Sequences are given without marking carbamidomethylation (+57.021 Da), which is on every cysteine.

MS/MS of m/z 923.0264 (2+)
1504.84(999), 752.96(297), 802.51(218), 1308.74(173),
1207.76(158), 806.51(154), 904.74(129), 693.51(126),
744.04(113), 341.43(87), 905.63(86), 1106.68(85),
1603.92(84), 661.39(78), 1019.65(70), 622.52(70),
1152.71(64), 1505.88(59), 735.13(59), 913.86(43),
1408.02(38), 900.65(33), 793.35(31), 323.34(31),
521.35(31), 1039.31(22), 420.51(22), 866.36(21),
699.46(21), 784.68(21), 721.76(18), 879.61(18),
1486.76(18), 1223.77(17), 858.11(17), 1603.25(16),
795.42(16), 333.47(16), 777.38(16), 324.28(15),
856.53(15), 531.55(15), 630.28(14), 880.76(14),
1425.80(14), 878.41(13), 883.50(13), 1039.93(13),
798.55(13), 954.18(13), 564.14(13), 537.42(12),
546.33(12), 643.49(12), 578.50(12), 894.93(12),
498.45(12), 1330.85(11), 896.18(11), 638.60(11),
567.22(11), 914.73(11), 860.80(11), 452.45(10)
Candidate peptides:
* LKVPVTTSNVLATTSASR (prob. 99%)
Intensity explained: 76%; Stretches of unproven order: L1-K2, P4-V5, T14-R18
Peak identities: y15 = 1504.84; y15²⁺ = 752.96; y16²⁺ = 802.51; y13 = 1308.74; y12 = 1207.76; y8 = 806.51; y7 = 693.51; y15-H2O²⁺ = 744.04; b3 = 341.43; y9 = 905.63; y11 = 1106.68; y16 = 1603.92; y10 = 1019.65; y6 = 622.52; b11 = 1152.71; y15+i = 1505.88; b14-H2O = 1408.02; b3-H2O = 323.34; y5 = 521.35

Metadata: This one is from Verticillium longisporum. Enzymatic digestion was performed using trypsin. Acquisition details: instrument LTQ Orbitrap Velos, fragmentation CID. Fragment masses are of low resolution, good to about 0.5 m/z.